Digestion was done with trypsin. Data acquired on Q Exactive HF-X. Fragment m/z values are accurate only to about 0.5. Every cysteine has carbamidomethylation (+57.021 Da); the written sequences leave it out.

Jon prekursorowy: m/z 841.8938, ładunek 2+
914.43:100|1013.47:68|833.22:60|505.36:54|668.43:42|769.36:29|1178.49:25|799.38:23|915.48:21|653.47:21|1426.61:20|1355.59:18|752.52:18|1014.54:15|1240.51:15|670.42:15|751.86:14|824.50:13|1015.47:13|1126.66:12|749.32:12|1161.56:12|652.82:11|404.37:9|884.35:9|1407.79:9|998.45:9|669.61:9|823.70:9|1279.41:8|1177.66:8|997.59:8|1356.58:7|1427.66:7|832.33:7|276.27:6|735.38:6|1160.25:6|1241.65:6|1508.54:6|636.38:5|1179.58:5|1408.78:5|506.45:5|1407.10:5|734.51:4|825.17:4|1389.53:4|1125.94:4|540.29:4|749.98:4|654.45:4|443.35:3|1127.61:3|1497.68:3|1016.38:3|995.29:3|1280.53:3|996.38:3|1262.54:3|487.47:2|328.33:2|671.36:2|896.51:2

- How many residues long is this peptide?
  Its length is 15 residues.

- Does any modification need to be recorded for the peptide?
  No, there is none to report.

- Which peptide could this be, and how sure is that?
    NAAADNLVDMYTQTR (near certain)

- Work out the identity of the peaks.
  {"276.27": "y2", "328.33": "b4", "404.37": "y3", "443.35": "b5", "505.36": "y4", "506.45": "y4 isotope", "540.29": "b6-NH3", "653.47": "b7-NH3", "654.45": "b7-NH3 isotope", "668.43": "y5", "669.61": "y5 isotope", "670.42": "b7", "671.36": "b7 isotope", "749.32": "y13++", "752.52": "b8-NH3", "769.36": "b8", "799.38": "y6", "833.22": "precursor-H2O++", "884.35": "b9", "896.51": "y7-H2O", "914.43": "y7", "915.48": "y7 isotope", "997.59": "b10-H2O", "998.45": "b10-NH3", "1013.47": "y8", "1014.54": "y8 isotope", "1126.66": "y9", "1127.61": "y9 isotope", "1161.56": "b11-NH3", "1178.49": "b11", "1179.58": "b11 isotope", "1240.51": "y10", "1241.65": "y10 isotope", "1262.54": "b12-NH3", "1279.41": "b12", "1280.53": "b12 isotope", "1355.59": "y11", "1356.58": "y11 isotope", "1389.53": "b13-H2O", "1407.79": "b13", "1426.61": "y12", "1427.66": "y12 isotope", "1497.68": "y13", "1508.54": "b14"}

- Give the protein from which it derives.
  Glutamyl-tRNA(Gln) amidotransferase subunit A (gatA, B1XJG8, Picosynechococcus sp.), residues 332 to 346.

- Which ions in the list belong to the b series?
  b4, b5, b7, b8, b9, b11, b12, b13 and b14.

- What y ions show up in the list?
  y2, y3, y4, y5, y6, y7, y8, y9, y10, y11, y12 and y13.

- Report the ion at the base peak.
  The ion observed at m/z 914.43 is y7. It represents the last 7 residues (DMYTQTR), charge 1+.